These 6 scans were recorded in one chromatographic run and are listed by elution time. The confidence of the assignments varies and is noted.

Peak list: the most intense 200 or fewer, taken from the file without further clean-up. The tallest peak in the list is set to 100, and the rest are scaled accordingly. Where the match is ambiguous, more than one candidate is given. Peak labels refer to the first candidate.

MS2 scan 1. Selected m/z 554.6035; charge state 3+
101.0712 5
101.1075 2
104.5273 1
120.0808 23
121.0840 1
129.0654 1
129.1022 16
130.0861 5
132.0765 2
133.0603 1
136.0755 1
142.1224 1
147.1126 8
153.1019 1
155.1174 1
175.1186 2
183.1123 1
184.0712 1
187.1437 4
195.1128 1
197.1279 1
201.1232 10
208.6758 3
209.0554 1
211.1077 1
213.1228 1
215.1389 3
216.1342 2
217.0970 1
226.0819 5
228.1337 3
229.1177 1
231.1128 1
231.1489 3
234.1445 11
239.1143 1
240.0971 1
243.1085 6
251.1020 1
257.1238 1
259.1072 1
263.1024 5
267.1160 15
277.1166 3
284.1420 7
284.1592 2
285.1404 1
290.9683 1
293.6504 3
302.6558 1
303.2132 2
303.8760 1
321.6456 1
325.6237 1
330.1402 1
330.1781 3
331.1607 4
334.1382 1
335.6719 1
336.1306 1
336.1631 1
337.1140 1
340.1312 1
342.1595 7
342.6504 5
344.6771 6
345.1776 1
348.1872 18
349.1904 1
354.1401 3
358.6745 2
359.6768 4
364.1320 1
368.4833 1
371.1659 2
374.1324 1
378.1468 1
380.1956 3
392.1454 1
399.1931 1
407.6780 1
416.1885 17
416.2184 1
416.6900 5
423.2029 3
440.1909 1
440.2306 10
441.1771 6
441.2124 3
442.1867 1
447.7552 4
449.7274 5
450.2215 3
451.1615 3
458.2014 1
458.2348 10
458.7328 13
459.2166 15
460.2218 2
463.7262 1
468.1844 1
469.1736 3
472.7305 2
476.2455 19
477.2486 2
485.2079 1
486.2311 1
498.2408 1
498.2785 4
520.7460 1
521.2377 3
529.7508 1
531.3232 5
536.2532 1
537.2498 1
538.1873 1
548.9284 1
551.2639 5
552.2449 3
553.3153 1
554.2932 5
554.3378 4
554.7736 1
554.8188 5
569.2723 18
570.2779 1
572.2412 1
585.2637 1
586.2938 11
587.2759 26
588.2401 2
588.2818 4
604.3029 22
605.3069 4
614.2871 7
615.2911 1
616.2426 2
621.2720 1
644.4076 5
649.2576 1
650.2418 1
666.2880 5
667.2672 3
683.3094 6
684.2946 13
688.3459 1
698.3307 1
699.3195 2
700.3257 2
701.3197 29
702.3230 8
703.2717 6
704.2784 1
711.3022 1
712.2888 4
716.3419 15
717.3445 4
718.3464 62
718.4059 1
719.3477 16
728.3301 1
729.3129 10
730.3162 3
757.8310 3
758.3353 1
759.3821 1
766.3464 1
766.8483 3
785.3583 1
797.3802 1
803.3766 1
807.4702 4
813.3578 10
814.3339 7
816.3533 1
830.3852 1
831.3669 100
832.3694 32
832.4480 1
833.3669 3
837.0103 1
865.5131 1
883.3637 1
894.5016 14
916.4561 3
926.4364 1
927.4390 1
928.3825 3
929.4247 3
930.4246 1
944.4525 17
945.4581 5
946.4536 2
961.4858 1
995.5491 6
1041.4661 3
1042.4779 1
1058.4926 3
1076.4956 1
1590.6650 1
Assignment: no reliable match

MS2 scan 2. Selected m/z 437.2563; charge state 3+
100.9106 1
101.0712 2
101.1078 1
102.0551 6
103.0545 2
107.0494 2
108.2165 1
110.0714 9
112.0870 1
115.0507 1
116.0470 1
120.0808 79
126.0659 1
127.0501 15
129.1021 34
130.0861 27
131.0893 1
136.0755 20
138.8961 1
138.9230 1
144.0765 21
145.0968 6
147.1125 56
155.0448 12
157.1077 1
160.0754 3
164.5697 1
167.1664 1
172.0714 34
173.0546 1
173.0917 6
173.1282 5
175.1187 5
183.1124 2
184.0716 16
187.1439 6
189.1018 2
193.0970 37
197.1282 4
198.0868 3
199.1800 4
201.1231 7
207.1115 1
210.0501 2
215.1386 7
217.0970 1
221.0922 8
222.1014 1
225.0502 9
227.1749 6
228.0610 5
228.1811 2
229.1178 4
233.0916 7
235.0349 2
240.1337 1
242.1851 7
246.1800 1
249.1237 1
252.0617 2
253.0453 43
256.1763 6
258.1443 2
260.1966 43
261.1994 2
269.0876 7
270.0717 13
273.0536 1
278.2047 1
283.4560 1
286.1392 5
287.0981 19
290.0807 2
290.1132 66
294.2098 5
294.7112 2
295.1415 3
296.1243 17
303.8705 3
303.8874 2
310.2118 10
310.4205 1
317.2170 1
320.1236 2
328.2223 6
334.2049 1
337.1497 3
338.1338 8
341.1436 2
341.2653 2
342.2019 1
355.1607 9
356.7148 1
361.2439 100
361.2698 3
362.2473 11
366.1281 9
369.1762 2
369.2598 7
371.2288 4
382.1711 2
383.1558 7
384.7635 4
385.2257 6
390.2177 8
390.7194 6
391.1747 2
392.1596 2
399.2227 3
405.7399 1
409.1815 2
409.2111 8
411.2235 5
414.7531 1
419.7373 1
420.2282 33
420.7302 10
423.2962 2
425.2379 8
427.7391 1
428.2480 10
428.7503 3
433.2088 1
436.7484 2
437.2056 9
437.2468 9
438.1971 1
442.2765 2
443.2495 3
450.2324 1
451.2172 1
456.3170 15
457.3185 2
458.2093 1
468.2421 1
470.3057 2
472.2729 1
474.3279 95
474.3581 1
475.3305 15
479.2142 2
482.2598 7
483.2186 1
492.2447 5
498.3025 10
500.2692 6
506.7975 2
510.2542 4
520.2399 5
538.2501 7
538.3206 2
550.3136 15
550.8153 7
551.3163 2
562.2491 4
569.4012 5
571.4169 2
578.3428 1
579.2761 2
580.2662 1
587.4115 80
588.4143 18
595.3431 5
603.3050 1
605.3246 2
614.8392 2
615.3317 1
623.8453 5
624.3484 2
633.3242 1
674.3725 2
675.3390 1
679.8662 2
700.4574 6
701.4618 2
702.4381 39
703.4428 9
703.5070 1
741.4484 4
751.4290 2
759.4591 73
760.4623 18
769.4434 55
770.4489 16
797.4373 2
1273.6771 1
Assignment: no reliable match

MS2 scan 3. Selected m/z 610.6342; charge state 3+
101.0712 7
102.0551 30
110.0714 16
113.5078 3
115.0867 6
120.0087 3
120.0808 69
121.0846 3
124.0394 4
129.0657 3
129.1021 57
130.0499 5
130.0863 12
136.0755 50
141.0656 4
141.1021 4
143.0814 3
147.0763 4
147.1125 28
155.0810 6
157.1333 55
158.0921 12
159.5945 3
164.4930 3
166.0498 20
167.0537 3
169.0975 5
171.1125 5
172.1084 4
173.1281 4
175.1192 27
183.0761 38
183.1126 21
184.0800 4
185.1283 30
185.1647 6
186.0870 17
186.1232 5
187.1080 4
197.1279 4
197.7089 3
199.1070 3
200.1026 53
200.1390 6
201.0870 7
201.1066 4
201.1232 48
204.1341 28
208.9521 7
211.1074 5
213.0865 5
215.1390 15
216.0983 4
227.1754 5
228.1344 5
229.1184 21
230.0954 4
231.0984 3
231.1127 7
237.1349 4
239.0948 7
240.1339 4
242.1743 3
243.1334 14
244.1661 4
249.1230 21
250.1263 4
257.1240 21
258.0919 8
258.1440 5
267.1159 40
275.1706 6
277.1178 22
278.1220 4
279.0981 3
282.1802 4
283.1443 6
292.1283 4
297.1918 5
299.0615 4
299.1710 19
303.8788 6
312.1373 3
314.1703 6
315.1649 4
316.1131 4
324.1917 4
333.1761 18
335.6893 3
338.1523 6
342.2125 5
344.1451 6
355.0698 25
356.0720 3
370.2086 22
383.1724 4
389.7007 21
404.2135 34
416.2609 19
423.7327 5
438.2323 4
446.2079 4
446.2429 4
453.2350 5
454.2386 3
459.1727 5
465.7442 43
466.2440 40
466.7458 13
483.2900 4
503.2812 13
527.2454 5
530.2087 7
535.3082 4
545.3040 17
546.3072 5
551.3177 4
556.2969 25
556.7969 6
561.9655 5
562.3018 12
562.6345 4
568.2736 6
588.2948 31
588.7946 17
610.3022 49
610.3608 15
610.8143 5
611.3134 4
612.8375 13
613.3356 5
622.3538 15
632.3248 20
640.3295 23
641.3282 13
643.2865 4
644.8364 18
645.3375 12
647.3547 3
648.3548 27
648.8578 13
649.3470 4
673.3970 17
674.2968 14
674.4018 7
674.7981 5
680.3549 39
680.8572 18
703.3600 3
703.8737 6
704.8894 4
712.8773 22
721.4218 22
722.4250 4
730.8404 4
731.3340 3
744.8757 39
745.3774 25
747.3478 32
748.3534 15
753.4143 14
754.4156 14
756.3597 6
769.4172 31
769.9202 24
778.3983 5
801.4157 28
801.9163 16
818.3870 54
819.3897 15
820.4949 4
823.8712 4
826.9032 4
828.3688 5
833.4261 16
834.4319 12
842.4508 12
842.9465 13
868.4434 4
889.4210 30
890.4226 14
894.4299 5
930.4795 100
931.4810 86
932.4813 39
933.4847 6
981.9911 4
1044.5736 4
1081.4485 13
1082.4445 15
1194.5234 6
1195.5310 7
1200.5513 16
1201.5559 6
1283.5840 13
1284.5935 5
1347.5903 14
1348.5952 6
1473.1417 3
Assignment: unassigned

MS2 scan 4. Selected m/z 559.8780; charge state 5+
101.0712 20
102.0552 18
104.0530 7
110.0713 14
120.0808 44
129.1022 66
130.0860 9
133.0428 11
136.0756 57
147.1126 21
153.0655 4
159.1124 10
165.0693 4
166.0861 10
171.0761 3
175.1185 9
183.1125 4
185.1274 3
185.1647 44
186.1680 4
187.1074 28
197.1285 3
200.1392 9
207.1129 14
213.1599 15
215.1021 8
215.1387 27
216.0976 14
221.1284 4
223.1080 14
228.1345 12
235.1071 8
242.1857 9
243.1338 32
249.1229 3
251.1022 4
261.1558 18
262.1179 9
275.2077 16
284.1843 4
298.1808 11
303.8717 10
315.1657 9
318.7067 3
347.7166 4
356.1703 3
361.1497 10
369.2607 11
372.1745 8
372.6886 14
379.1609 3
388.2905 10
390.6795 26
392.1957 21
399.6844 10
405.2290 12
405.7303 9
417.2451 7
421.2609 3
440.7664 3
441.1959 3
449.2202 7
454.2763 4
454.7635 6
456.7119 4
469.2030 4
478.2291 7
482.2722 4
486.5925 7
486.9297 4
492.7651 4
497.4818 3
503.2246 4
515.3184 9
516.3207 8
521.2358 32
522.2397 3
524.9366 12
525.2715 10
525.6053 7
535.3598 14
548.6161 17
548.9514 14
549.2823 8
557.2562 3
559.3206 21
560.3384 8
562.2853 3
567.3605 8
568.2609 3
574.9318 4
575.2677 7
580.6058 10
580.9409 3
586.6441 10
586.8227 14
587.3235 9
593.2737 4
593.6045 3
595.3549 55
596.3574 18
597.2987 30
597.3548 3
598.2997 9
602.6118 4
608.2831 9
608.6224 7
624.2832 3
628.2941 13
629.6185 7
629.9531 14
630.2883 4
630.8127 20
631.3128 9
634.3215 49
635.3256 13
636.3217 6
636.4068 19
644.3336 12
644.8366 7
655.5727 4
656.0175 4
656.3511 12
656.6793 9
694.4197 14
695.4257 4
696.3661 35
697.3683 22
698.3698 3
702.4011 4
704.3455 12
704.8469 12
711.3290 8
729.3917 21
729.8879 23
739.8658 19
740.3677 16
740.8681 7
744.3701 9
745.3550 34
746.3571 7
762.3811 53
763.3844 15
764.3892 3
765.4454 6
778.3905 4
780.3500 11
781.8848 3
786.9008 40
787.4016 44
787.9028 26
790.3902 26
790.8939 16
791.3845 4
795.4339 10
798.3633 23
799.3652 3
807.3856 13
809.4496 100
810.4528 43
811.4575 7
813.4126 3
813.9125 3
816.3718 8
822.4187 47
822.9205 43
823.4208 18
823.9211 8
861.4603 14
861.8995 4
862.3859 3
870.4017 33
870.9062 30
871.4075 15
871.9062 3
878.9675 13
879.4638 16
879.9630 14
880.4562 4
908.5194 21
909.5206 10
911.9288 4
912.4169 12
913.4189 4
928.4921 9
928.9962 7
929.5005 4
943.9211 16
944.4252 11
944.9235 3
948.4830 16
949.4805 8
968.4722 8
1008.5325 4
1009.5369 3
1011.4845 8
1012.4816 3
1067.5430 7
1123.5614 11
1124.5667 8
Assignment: none found

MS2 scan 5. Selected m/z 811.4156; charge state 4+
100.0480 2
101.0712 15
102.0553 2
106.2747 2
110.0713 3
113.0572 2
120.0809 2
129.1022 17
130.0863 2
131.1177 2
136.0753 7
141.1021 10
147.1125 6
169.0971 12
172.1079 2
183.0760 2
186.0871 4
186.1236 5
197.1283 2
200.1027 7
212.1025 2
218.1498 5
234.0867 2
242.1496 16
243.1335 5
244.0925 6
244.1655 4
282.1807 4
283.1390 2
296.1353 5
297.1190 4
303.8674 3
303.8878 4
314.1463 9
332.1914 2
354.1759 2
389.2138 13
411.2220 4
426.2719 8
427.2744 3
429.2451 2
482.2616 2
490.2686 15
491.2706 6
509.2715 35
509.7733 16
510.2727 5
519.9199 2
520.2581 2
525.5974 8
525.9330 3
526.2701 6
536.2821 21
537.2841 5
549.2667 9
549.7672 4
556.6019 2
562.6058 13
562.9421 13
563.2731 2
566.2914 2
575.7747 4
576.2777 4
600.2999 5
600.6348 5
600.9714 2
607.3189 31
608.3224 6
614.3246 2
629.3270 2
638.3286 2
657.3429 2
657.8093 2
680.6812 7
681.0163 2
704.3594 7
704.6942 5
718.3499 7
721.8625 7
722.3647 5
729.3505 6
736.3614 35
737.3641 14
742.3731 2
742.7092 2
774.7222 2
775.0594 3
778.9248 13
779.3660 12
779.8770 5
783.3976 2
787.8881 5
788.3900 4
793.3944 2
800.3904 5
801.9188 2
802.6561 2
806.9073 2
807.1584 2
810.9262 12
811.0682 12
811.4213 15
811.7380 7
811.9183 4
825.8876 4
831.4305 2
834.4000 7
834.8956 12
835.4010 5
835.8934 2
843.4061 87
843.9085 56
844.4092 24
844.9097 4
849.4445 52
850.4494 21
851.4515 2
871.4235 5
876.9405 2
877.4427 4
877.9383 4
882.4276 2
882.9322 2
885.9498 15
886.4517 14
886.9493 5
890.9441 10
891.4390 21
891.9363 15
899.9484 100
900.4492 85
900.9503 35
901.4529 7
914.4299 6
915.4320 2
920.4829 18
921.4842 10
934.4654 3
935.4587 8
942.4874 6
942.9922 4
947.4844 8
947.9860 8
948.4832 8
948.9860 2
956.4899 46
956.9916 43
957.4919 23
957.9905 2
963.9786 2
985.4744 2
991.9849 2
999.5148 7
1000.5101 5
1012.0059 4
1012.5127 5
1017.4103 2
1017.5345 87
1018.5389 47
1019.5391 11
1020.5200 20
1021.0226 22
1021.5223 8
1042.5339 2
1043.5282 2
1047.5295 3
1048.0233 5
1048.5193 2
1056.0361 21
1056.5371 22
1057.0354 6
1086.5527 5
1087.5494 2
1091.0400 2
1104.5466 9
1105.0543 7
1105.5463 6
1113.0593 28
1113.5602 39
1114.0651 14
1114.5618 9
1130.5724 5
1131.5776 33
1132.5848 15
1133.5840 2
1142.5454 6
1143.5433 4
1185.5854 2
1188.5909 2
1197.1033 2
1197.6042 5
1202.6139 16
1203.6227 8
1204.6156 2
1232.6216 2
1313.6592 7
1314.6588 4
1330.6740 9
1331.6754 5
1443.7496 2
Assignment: unknown

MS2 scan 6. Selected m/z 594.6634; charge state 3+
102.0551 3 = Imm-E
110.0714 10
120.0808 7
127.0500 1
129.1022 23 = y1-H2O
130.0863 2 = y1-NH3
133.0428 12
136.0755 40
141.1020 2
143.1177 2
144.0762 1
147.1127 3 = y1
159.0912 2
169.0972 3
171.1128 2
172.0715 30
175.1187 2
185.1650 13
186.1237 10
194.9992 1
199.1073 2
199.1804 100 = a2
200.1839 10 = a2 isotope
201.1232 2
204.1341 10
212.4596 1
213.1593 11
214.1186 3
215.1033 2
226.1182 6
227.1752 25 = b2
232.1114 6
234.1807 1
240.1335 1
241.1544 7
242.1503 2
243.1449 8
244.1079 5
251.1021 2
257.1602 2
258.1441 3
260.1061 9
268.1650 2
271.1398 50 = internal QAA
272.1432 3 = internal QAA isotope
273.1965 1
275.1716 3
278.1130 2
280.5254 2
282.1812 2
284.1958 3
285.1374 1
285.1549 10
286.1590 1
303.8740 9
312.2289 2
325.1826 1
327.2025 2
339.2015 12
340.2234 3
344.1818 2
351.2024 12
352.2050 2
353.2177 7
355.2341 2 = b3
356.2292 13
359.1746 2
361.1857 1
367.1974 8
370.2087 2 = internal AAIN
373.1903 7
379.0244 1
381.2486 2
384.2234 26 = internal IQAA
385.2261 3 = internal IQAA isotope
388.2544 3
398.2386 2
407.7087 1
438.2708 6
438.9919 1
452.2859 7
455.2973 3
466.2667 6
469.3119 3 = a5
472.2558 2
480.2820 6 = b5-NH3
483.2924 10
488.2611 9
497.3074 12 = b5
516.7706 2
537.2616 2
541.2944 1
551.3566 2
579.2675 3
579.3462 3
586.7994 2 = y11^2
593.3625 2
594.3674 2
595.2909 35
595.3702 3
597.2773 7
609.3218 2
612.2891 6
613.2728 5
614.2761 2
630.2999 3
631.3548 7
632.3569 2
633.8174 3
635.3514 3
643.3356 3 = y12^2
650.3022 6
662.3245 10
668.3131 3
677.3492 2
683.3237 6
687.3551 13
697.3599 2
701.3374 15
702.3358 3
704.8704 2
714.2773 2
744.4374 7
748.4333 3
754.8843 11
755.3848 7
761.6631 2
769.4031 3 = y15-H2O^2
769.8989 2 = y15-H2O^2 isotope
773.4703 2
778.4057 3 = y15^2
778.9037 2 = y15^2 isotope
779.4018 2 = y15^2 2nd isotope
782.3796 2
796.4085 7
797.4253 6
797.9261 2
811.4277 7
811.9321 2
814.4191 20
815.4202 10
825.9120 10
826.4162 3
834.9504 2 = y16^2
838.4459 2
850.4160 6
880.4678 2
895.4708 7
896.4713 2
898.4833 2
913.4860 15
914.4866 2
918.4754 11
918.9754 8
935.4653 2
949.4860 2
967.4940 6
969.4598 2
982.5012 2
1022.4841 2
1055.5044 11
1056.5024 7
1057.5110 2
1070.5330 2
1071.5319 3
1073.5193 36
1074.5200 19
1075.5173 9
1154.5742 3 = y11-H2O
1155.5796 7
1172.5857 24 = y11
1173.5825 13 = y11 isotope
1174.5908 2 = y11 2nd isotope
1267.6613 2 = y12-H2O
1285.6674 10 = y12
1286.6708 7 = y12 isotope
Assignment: IIQAAINSDGGQPEIKK (speculative)

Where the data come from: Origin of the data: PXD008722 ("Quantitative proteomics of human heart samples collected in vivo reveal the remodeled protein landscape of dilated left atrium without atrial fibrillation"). Sample organism: Homo sapiens. Sample conditions: material: right atrium biopsy; clinical group: mitral valve regurgitation; fraction: 8. The peptides result from digestion with trypsin. How were the spectra acquired? On Q Exactive, using HCD.